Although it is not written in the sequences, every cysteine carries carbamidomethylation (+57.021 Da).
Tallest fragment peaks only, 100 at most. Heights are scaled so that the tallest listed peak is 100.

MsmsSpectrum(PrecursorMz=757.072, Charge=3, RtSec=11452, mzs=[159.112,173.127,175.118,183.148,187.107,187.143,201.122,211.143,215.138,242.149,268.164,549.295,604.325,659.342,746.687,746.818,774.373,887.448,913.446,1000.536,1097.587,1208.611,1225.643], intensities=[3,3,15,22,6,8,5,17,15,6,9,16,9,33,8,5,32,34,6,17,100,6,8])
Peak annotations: 175.118 -> y1 +R, 659.342 -> y5, 774.373 -> y6 +D, 887.448 -> y7 +L, 1000.536 -> y8 +L, 1097.587 -> y9 +P, 549.295 -> y9(2+), 1225.643 -> y10 +Q, 187.107 -> b2 +VS, 1208.611 -> y10-17, 604.325 -> y10-18(2+), 268.164 -> b3-18, 159.112 -> a2, 173.127 -> internal VT-28, 183.148 -> internal PL-28, 201.122 -> internal VT, 211.143 -> internal PL, 242.149 -> internal IQ
Top candidate: VSVTGSAESLIQPLLDNQLER (0.90)
Modified residues: none
Elemental formula: C97H165N27O35
Share of listed intensity explained: 89%
Backbone bonds with an ion: 8 of 20
Measured neutral mass: 2268.194 Da
Order taken from the database: V1-S2, V3-I11, N17-E20

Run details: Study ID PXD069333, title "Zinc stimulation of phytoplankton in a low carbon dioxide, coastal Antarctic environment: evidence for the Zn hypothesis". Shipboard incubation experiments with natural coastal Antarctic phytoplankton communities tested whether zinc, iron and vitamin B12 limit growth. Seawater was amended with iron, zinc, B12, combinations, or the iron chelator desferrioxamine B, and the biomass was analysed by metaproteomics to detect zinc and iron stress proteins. Sample details: organism: marine phytoplankton community (marine metagenome); material: seawater particulate biomass on GFF filter; setting: coastal Antarctic surface ocean, shipboard incubation. The peptides come from proteins digested with trypsin. The experiment used Orbitrap Fusion as its mass spectrometer.